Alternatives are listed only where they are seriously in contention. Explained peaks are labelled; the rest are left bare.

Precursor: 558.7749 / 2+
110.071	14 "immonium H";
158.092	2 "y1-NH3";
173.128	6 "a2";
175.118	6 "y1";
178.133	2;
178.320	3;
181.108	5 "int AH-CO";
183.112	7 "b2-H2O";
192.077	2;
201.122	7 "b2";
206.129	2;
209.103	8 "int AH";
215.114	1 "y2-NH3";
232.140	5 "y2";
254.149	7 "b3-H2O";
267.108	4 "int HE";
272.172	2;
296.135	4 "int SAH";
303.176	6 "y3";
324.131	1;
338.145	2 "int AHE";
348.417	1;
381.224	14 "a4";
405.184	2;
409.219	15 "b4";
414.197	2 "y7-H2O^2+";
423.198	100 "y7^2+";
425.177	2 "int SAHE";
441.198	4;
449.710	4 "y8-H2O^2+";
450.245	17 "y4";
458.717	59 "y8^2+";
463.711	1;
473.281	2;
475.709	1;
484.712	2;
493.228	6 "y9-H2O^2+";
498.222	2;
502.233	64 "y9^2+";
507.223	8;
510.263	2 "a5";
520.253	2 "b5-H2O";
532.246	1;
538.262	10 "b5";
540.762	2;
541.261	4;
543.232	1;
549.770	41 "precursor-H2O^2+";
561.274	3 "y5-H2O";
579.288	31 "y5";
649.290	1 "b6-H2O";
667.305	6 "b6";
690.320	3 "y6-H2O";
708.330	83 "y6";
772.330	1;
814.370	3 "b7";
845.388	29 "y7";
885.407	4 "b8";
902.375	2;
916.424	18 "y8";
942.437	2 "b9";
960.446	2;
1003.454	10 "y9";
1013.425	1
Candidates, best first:
1) LSAHEEFAGR - 99%
Mods: none
Chemical formula: C48H73N15O16
Monoisotopic mass: 1115.5360 Da
Explained intensity: 93%
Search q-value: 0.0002

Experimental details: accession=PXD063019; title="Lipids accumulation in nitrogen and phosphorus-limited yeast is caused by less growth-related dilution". Organisms in this study: Yarrowia lipolytica and Rhodotorula toruloides. Sample conditions: strain: IFO0880; material: cells; method: label-free data-dependent acquisition, Orbitrap Fusion Lumos. Proteins were proteolysed with trypsin. Fragmentation used: HCD.